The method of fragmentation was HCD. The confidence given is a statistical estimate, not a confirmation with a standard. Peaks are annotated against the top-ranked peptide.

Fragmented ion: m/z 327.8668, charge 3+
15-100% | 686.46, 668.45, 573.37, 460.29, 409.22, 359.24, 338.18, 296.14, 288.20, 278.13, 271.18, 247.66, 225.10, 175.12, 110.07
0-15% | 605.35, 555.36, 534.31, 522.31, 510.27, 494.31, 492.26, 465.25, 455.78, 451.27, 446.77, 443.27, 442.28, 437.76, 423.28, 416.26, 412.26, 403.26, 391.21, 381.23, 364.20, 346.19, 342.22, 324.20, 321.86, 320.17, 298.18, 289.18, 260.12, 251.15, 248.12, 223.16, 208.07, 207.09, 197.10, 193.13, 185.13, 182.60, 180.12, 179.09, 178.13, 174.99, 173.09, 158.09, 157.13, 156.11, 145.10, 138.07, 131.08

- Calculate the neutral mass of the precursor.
  By the relation M = (m/z − 1.00728) × 3, M is 980.579 Da.

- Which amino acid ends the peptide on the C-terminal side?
  That is arginine (R).

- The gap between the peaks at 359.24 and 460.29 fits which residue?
  A gap of 101.05 fits threonine (T), residue mass 101.05.

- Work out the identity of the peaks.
  175.12 y1; 288.20 y2; 359.24 y3; 180.12 y3++; 460.29 y4; 573.37 y5; 686.46 y6; 412.26 y7++; 455.78 y8++; 296.14 b3; 409.22 b4; 522.31 b5; 158.09 y1-NH3; 271.18 y2-NH3; 342.22 y3-NH3; 442.28 y4-H2O; 555.36 y5-H2O; 668.45 y6-H2O; 403.26 y7-H2O++; 446.77 y8-H2O++; 278.13 b3-H2O; 391.21 b4-H2O; 605.35 b6-H2O; 131.08 a2; 381.23 a4; 494.31 a5; 321.86 parent-H2O+++; 145.10 TA-CO internal; 157.13 AL-CO internal; 173.09 TA internal; 185.13 AL internal; 197.10 SH-CO internal; 207.09 SH-H2O internal; 223.16 HI-CO internal; 225.10 SH internal; 251.15 HI internal; 320.17 SHI-H2O internal; 338.18 SHI internal; 451.27 SHIL internal; 110.07 imm H

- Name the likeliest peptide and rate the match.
  ASHILTALR (near certain)

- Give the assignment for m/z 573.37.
  m/z 573.37, ion y5, the last 5 residues (LTALR), charge 1+.